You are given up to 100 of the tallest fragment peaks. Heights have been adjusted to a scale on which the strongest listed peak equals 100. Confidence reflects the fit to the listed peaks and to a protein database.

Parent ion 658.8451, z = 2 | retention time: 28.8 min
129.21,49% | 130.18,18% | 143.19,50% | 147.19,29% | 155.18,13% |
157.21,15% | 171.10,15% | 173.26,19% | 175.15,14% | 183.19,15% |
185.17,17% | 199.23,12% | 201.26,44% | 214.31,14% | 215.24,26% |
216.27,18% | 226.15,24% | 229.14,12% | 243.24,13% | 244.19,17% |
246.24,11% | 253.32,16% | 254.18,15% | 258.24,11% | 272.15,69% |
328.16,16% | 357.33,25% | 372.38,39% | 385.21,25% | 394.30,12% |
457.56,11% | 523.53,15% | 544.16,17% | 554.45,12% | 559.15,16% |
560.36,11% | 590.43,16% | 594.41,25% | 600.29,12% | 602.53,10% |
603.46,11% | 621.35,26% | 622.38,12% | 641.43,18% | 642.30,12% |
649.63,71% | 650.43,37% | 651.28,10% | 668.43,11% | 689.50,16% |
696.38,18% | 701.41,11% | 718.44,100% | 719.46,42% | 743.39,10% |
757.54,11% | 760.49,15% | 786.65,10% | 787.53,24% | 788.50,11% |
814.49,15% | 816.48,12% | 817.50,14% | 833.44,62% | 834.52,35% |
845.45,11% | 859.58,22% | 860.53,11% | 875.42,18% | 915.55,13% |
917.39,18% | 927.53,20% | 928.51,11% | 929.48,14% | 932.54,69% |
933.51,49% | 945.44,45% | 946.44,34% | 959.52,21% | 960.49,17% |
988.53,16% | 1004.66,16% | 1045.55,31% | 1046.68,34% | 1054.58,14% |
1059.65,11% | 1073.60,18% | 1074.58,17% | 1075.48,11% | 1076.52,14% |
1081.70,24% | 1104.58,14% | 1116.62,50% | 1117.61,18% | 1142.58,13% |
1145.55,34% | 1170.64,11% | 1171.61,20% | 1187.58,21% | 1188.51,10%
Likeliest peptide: EAAIVDPVQPQK and a sodium ion in place of a proton (+21.982 Da), position not fixed by the fragments
ID confidence: 90%
Annotation:
129.21: y1-H2O
147.19: y1
183.19: b2-H2O
201.26: b2
244.19: a3
258.24: y2-NH3
272.15: b3
357.33: a4
372.38: y3
385.21: b4
523.53: y9 2+
594.41: y11 2+
621.35: b6
622.38: b6 M+1
649.63: p-H2O 2+
696.38: y6
718.44: b7
719.46: b7 M+1
817.50: b8
833.44: y7
834.52: y7 M+1
927.53: b9-H2O
932.54: y8
933.51: y8 M+1
945.44: b9
946.44: b9 M+1
1045.55: y9
1116.62: y10
1117.61: y10 M+1
1170.64: b11
1187.58: y11
1188.51: y11 M+1

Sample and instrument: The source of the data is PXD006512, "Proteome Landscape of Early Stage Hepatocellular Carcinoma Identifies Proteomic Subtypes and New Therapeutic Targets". Sample from Homo sapiens. The digesting enzyme was trypsin. Setup: Orbitrap Fusion, HCD. Fragment masses are of low resolution, good to about 0.5 m/z.